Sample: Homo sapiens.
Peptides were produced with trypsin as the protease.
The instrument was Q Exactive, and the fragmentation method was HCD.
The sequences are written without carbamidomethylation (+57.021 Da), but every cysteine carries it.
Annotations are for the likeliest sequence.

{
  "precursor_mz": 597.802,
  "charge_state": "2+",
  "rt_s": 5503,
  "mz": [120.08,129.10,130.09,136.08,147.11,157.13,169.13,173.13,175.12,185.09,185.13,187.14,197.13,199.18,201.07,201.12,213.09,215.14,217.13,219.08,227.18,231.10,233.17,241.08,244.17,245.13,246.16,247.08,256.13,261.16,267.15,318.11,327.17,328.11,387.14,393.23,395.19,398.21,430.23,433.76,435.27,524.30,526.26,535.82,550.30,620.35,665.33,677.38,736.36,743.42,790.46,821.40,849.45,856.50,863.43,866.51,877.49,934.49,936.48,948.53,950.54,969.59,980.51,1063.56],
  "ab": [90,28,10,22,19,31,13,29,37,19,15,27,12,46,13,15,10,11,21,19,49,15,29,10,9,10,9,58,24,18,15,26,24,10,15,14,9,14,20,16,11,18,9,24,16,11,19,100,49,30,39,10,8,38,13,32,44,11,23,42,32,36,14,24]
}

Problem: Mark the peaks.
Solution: y1 = 175.12, y2 = 246.16, y3 = 393.23, y5 = 620.35, y6 = 677.38, y7 = 790.46, y8 = 877.49, y9 = 948.53, y10 = 1063.56, b2 = 247.08, b3 = 318.11, b4-H2O = 387.14, a2 = 219.08, imm F = 120.08

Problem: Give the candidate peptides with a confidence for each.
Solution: MDASLGNLFAR
Assignment confidence: high, 99%
Also possible: nothing close

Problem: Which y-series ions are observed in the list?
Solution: y1, y2, y3, y5, y6, y7, y8, y9 and y10.

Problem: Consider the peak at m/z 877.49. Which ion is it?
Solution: It is y8 at m/z 877.49: the last 8 residues (SLGNLFAR), charge 1+.

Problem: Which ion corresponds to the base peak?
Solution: Ion y6 is the peak at m/z 677.38: the last 6 residues (GNLFAR), charge 1+.

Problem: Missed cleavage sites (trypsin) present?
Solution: No, none.